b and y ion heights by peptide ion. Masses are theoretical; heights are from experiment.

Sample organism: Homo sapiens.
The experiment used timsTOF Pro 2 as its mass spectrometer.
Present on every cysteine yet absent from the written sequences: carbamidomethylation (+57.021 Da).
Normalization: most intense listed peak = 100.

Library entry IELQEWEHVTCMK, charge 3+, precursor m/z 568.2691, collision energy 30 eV
356.218|31(b3) 388.183|87(y6++) 438.184|39(y3)
539.232|63(y4) 545.744|17(y8++) 610.265|34(y9++)
613.319|16(b5) 638.300|14(y5) 674.295|90(y10++)
713.327|100(b11++) 730.837|49(y11++) 775.359|60(y6)
904.402|69(y7) 1090.481|51(y8) 1219.523|77(y9)

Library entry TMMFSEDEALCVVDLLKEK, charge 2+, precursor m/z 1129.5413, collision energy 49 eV
364.136|33(b3) 404.250|29(y3) 511.204|41(b4)
517.334|82(y4) 598.236|100(b5) 630.419|66(y5)
727.279|13(b6) 745.445|61(y6) 842.306|38(b7)
844.514|41(y7) 1103.613|61(y9) 1155.470|29(b10)
1216.697|63(y10) 1287.734|26(y11) 1414.569|38(b12)
1416.777|54(y12) 1531.804|39(y13) 1628.664|43(b14)
1660.846|30(y14)

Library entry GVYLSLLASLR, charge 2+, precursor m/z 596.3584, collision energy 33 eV
320.160|100(b3) 375.235|58(y3) 433.245|13(b4)
446.272|63(y4) 559.356|59(y5) 672.440|30(y6)
759.472|75(y7) 872.556|54(y8) 1035.620|70(y9)

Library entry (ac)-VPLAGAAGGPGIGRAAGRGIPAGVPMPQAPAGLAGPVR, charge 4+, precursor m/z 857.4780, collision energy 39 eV
419.251|100(y9++) 428.262|84(y4) 454.769|50(y10++)
499.299|30(y5) 567.325|69(y12++) 612.383|25(y6)
669.404|40(y7) 679.377|27(b8) 681.372|38(y14++)
740.441|14(y8) 833.452|48(b10) 837.494|64(y9)
908.531|7(y10) 984.050|23(b23++) 1033.584|27(b24++)
1035.075|50(y22++) 1036.590|21(y11) 1133.643|8(y12)
1147.631|61(b26++) 1264.683|7(y13) 1295.705|7(b29++)
1361.736|29(y14)

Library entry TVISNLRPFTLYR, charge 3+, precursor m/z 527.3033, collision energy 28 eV
338.182|33(y2) 451.266|9(y3) 533.314|22(y8++)
552.314|26(y4) 590.335|44(y9++) 633.851|75(y10++)
690.393|100(y11++) 739.928|8(y12++) 796.435|16(y6)

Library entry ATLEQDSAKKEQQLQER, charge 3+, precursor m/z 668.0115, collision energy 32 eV
286.176|13(b3) 304.162|37(y2) 401.214|23(y6++)
415.219|15(b4) 432.220|24(y3) 529.783|14(y8++)
543.277|30(b5) 545.304|47(y4) 593.831|34(y9++)
601.307|41(b11++) 629.349|37(y10++) 658.304|11(b6)
672.865|18(y11++) 673.363|79(y5) 730.379|92(y12++)
785.907|40(b14++) 794.408|38(y13++) 801.421|27(y6)
849.936|25(b15++) 858.929|100(y14++) 915.471|84(y15++)
930.464|30(y7) 965.995|22(y16++) 1058.559|27(y8)
1186.654|15(y9) 1201.606|11(b11) 1344.723|27(y11)